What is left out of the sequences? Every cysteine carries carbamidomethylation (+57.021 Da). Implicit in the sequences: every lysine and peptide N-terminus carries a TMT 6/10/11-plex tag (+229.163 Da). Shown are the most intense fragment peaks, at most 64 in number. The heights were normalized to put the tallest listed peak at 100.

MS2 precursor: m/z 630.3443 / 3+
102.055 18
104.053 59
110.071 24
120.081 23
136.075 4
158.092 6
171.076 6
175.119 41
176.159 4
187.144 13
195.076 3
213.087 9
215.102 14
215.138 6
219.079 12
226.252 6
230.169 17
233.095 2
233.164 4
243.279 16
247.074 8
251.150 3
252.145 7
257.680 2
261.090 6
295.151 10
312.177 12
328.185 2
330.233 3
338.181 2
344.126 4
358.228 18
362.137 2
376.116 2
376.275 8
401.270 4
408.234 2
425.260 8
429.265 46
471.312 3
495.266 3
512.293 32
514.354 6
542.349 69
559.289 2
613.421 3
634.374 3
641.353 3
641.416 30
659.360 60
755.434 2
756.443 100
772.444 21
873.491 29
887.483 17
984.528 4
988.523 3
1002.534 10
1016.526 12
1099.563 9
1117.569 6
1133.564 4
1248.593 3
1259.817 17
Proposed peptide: QALVDMETLFSLHR
Certainty: very high, 99%
Runners-up: -
PTMs: only the fixed ones; Formula: C81[13C]4H138N21[15N]O24S; Theoretical neutral mass: 1888.0080 Da; Mass error: +1.6 ppm; Intensity explained: 89%; Cleavages seen: 13 of 13; Neutral mass: 1888.011 Da
Peak assignments: 102.055: imm E | 104.053: imm M | 110.071: imm H | 120.081: imm F | 158.092: y1-NH3 | 175.119: y1 | 187.144: internal TL-CO | 215.102: internal VD | 215.138: internal TL | 219.079: internal DM-CO | 230.169: tag ion | 233.095: internal ME-CO | 247.074: internal DM | 251.150: internal LH | 261.090: internal ME | 295.151: y2-NH3 | 312.177: y2 | 328.185: internal LVD | 330.233: a1 | 338.181: internal SLH | 344.126: internal MET-H2O | 358.228: b1 | 362.137: internal MET | 376.116: internal DME | 401.270: a2 | 408.234: y3-NH3 | 425.260: y3 | 429.265: b2 | 495.266: y4-NH3 | 512.293: y4 | 514.354: a3 | 542.349: b3 | 613.421: a4 | 641.353: y5-H2O | 641.416: b4 | 659.360: y5 | 756.443: b5 | 772.444: y6 | 873.491: y7 | 887.483: b6 | 984.528: y8-H2O | 1002.534: y8 | 1016.526: b7 | 1099.563: b8-H2O | 1117.569: b8 | 1133.564: y9 | 1248.593: y10

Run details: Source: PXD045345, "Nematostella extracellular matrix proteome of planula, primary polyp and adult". The analysed material came from Nematostella vectensis. Conditions of this sample: material: decellularized mesoglea (extracellular matrix). Cleaved with trypsin. The mass spectrometer used for acquisition was Q Exactive.